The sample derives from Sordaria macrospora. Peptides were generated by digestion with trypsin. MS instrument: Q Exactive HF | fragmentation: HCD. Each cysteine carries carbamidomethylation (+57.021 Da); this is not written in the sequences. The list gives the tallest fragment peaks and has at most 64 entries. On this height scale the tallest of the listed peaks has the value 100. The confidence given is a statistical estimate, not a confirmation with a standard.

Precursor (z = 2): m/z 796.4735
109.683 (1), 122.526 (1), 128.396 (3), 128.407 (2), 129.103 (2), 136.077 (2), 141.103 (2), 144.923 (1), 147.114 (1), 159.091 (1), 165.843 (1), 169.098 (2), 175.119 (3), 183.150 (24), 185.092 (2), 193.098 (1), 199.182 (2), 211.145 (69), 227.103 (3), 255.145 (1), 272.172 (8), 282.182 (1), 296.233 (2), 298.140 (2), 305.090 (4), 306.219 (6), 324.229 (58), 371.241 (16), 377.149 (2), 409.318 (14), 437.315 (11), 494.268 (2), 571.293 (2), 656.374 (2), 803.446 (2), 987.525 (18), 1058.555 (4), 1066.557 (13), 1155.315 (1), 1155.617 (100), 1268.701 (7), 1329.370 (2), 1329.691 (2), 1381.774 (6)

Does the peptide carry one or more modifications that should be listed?
Nope.

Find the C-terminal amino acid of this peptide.
R = arginine.

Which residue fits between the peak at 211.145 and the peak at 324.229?
Spacing 113.084 -> leucine or isoleucine (L/I), residue mass 113.084.

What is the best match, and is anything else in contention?
1. IPLLPAPSFAVDVPR (confidence 90%)

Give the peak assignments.
175.119: y1+, 272.172: y2+, 371.241: y3+, 656.374: y6+, 803.446: y7+, 987.525: y9+, 494.268: y9++, 1058.555: y10+, 1155.617: y11+, 1268.701: y12+, 1381.774: y13+, 211.145: b2+, 324.229: b3+, 437.315: b4+, 255.145: y2-NH3+, 306.219: b3-H2O+, 183.150: a2+, 296.233: a3+, 409.318: a4+, 141.103: internal-PA-CO, 169.098: internal-PA, 185.092: internal-PS, 282.182: internal-LPA